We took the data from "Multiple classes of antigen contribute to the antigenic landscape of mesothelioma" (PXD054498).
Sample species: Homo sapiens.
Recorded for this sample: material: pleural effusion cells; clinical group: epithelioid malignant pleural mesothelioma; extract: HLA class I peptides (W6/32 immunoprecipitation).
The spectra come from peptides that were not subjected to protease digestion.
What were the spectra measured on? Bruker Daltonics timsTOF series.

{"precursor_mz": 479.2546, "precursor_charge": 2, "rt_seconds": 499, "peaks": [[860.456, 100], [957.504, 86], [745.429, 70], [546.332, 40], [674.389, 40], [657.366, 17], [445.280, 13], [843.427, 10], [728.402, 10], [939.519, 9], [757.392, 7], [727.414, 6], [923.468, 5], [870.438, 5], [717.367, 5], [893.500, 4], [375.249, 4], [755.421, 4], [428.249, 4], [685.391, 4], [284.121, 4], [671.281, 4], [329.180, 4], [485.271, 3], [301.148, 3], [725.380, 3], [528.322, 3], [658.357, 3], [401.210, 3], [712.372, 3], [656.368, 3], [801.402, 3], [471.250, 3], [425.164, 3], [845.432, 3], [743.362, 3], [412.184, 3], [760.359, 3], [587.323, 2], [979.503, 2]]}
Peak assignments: y4 = 445.28, y5 = 546.33, y6 = 674.39, y7 = 745.43, y8 = 860.46, b3 = 284.12, b4 = 412.18, y4-NH3 = 428.25, y5-H2O = 528.32, y6-H2O = 656.37, y6-NH3 = 657.37, y6-NH3++ = 329.18, y7-H2O = 727.41, y7-NH3 = 728.40, y8-NH3 = 843.43, p = 957.50, int AQT = 301.15
Potential peptides: {"PDAQTAAKR": "very strong"}
PTMs: none; Calculated mass: 956.5039 Da; Precursor mass error: -9.7 ppm; Share of listed intensity explained: 83%; Cleavages seen: 5 of 8; Organism: Homo sapiens; Neutral mass: 956.495 Da